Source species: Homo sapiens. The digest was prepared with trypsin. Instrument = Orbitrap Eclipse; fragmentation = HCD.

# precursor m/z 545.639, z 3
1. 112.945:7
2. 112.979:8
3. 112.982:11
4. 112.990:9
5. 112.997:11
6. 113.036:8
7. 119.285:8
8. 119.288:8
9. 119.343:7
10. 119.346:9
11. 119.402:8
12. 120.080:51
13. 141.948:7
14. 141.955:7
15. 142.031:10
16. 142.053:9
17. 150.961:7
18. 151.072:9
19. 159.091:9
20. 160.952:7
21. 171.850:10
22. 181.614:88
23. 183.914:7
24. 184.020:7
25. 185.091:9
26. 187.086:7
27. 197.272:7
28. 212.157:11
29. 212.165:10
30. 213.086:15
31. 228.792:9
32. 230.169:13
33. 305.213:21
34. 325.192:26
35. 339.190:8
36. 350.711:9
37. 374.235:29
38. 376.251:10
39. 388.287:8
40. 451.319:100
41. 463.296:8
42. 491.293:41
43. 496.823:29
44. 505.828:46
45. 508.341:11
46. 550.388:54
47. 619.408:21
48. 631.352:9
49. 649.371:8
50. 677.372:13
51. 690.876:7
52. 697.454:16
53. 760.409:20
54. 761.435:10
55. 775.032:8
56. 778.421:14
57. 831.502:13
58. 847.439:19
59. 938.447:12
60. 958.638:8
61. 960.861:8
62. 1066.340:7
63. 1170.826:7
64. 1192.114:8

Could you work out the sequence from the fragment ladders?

Precursor (3+) at m/z 545.639: neutral mass 1633.895 Da.

y series from the C-terminal end, starting value H2O + H+ (19.018):
y1 451.319: +432.301 = K(+304.21)
y2 550.388: +99.069 = V
y3 697.454: +147.066 = F
Delta mass, final y ion to intact peptide (MH+): 937.45 = an unresolved gap

Series: b; read from: N-terminus; start: a proton (1.007):
b1 491.293: +490.286 = W with the terminal +304.21
b2 677.372: +186.079 = W
b3 778.421: +101.049 = T
b4 938.447: +160.026 = C(+57.02)
The gap from the last b ion to the whole peptide (MH+, less water) is 678.44, which corresponds to an unresolved gap

It matches [+304.2071]-WWTC[+57.0215]FVK[+304.2071], which is 1633.894 Da by calculation.

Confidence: 99%
Labelled peaks: 451.319 = y1; 550.388 = y2; 120.080 = Imm-F; 491.293 = b1; 305.213 = tag ion; 760.409 = b3-H2O; 697.454 = y3; 778.421 = b3; 677.372 = b2; 938.447 = b4; 159.091 = Imm-W; 463.296 = a1; 649.371 = a2